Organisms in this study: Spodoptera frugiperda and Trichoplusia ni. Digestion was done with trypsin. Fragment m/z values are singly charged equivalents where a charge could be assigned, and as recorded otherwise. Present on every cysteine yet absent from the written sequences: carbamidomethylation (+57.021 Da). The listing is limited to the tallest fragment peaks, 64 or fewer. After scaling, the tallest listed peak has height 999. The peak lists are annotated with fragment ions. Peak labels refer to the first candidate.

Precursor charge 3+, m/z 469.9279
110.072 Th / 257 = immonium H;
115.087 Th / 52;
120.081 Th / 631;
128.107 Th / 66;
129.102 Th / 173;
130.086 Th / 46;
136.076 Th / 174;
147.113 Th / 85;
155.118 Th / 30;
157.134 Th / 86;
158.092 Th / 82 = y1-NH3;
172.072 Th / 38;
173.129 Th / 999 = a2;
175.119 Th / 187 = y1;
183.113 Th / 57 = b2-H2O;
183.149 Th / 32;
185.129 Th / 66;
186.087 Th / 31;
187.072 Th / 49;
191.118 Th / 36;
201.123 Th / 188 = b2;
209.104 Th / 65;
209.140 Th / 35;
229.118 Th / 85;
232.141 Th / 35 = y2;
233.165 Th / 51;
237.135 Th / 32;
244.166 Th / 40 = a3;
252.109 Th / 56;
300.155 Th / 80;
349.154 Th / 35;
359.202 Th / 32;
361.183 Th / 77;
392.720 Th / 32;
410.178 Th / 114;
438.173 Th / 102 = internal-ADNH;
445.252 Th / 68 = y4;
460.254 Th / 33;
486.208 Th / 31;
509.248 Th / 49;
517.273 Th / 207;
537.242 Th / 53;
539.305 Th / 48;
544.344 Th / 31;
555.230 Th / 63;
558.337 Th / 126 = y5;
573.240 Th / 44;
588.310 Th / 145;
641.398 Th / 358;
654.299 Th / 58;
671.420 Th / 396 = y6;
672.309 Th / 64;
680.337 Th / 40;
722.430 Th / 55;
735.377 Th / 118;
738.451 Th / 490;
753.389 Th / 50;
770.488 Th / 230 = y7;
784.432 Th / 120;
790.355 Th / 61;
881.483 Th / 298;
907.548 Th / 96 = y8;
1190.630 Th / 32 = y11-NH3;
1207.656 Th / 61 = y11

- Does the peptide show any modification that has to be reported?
  No, none.

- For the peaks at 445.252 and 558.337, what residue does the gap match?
  Observed 113.085, residue mass 113.084, matched to leucine or isoleucine (L/I).

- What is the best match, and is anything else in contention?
  TVADNHVLLNVGR
How sure: secure

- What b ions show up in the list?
  b2.

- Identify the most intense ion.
  For m/z 173.129, the assignment is a2: the first 2 residues (TV), charge 1+, minus CO.

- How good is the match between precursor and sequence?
  -0.8 ppm, based on a calculated m/z of 469.9283.

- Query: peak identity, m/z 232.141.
  What appears at m/z 232.141 is y2, namely the last 2 residues (GR), charge 1+.